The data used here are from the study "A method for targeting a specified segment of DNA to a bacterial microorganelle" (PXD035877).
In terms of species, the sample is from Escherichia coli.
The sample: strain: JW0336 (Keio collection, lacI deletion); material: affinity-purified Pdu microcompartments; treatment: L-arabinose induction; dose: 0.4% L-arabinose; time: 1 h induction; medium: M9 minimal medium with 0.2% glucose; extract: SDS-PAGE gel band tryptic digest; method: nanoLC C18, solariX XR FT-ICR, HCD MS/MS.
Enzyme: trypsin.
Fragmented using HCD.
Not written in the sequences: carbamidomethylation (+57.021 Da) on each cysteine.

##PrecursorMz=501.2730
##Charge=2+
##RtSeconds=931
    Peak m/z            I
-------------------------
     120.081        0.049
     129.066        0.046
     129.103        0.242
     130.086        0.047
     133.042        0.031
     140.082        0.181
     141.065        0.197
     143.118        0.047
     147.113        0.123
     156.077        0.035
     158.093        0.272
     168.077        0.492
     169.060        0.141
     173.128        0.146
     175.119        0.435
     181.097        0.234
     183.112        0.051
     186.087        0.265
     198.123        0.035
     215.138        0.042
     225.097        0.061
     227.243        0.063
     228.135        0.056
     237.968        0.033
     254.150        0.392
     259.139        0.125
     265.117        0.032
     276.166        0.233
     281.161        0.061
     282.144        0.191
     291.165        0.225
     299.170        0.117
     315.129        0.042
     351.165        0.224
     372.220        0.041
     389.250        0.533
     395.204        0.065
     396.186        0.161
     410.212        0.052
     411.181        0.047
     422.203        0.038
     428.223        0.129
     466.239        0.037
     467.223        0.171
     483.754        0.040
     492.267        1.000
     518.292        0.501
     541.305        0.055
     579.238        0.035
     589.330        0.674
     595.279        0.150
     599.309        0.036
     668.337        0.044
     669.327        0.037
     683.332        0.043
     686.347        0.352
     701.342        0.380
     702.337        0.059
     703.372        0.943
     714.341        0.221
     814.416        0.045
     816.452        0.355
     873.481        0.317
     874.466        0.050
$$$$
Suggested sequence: QGLNAELTR
Assignment confidence: 0.99
Modifications: none
Elemental formula: C41H72N14O15
Theoretical neutral mass: 1000.5302 Da
Protein's organism: Escherichia coli
Observed mass: 1000.531 Da
Order taken from the database: none
Assigned peaks: 175.119 [y1], 276.166 [y2], 389.250 [y3], 518.292 [y4], 589.330 [y5], 703.372 [y6], 816.452 [y7], 873.481 [y8], 186.087 [b2], 299.170 [b3], 259.139 [y2-NH3], 372.220 [y3-NH3], 686.347 [y6-NH3], 168.077 [b2-H2O], 169.060 [b2-NH3], 281.161 [b3-H2O], 282.144 [b3-NH3], 395.204 [b4-H2O], 396.186 [b4-NH3], 466.239 [b5-H2O], 467.223 [b5-NH3], 595.279 [b6-H2O], 158.093 [a2], 492.267 [precursor-H2O++], 215.138 [LT internal], 228.135 [LN internal], 315.129 [NAE internal]